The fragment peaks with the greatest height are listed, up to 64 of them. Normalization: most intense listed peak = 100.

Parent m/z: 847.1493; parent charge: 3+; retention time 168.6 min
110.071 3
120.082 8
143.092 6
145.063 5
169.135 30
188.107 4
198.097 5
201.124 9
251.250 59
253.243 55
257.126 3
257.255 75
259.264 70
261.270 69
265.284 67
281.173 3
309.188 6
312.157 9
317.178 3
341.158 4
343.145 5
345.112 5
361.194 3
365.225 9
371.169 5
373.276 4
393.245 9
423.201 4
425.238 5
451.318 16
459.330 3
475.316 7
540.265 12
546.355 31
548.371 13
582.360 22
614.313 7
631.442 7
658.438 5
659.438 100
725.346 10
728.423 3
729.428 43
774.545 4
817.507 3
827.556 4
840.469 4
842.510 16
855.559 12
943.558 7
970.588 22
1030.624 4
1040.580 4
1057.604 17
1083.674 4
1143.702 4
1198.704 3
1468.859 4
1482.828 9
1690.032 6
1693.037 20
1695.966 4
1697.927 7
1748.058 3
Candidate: (+304.21)-GIAIPVDLDGQVNTLFMK(+304.21) (secure)
Elemental formula: C103[13C]14H193N23[15N]4O32S
Theoretical neutral mass: 2538.4377 Da
Bonds covered: 13 of 17
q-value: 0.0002
Neutral mass: 2538.426 Da
Residues the ladder does not order: G1-I2, P5-V6, G10-V12
Marked peaks: 659.438 b4+; 729.428 y3+; 546.355 b3+; 582.360 y2+; 970.588 b7+; 1057.604 y6+; 451.318 y1+; 842.510 y4+; 540.265 int(PVDLD); 855.559 b6+; 312.157 int(PVD); 1482.828 b12+; 120.082 immonium F; 943.558 y5+; 475.316 b2+; 1697.927 b14+; 631.442 a4+; 425.238 int(IPVD); 1040.580 y6-NH3+; 1083.674 b8+; 1198.704 b9+

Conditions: Organism: Cricetulus griseus. Sample conditions: run type: fraction series; strain: CHO-K1 GS; material: cells; extract: tryptic peptides, high pH reversed-phase fraction; fraction: fraction 4. Proteins were subjected to digestion with trypsin. Instrument | timsTOF Pro.